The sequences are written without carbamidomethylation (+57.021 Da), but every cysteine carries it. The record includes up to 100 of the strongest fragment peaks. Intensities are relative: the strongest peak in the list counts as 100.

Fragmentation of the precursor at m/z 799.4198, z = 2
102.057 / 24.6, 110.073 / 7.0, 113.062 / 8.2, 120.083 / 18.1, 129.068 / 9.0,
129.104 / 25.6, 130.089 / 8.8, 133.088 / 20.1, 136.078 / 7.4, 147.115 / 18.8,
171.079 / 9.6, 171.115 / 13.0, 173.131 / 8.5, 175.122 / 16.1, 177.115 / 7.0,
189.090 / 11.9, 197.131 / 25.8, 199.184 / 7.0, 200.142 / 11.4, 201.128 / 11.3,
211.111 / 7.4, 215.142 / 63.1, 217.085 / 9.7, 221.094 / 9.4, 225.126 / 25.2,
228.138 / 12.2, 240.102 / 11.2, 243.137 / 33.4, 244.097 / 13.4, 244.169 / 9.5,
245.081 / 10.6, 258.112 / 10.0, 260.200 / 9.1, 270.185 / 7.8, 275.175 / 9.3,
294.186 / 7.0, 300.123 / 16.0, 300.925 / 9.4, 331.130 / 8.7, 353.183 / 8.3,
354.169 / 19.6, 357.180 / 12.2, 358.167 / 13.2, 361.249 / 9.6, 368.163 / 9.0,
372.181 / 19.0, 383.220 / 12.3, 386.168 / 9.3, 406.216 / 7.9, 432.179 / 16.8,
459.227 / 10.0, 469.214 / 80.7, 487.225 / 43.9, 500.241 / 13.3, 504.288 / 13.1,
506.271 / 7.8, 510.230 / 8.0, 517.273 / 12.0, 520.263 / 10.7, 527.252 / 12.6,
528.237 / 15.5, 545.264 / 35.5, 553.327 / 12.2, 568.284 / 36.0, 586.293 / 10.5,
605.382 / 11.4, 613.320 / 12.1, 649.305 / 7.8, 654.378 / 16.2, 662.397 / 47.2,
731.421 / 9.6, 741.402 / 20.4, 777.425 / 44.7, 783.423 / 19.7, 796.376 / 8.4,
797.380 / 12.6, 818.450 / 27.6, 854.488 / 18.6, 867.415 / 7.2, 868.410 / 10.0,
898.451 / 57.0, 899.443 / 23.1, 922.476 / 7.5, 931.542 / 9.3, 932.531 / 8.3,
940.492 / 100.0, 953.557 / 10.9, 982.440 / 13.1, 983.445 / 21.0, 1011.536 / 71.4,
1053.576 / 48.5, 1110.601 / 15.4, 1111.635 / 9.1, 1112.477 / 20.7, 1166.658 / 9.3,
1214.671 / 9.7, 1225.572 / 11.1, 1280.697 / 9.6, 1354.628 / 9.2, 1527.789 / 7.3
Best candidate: TSENLIYN[Deamidated]GPFTLK (confidence 0.99)
Monoisotopic mass: 1596.8035 Da
Intensity explained: 31%
Cleavages seen: 10 of 13
Measured neutral mass: 1596.825 Da
Explained peaks: imm E = 102.057 | imm F = 120.083 | y1-H2O = 129.104 | y1-NH3 = 130.089 | imm Y = 136.078 | y1 = 147.115 | b2-H2O = 171.079 | b2 = 189.090 | y2 = 260.200 | b3-H2O = 300.123 | SEN internal = 331.130 | ENL internal = 357.180 | y3 = 361.249 | b4 = 432.179 | NLIY internal = 504.288 | a5 = 517.273 | b5-H2O = 527.252 | b5-NH3 = 528.237 | b5 = 545.264 | y6 = 662.397 | y7 = 777.425 | y8-H2O = 922.476 | y8 = 940.492 | y9 = 1053.576 | y10 = 1166.658 | y11 = 1280.697

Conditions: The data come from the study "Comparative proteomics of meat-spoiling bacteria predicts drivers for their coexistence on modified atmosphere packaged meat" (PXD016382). Conditions of this sample: material: bacterial cells; medium: meat simulation medium; time: exponential growth phase. The proteins underwent trypsin digestion. Acquisition details: instrument Q Exactive HF-X, fragmentation HCD.